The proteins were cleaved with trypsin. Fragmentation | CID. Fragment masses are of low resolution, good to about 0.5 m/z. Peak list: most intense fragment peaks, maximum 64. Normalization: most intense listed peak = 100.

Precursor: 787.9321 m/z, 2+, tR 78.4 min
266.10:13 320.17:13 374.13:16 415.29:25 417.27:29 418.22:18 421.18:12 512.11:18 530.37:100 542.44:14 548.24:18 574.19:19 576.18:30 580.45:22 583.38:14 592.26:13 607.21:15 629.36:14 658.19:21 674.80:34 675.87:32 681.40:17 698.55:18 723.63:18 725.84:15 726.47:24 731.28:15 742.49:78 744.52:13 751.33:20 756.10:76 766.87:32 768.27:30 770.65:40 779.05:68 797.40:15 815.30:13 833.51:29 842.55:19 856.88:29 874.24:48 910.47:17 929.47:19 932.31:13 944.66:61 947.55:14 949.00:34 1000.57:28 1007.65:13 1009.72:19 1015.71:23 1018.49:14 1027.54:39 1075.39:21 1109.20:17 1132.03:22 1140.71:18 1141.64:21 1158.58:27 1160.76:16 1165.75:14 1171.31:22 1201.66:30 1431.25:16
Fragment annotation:
530.37	y5
742.49	y7
779.05	parent-H2O++
1027.54	b10-H2O
674.80	y13++
1201.66	y12
417.27	y4
833.51	b8
1158.58	b11
1015.71	y10
1140.71	b11-H2O
374.13	b3
629.36	b6-H2O or y6
Likeliest peptide: LIM(+15.99)GESSVLVLGGQR (50%) or LLM(+15.99)GESSVLVLGGQR (50%)
I/L variants: identical fragment masses.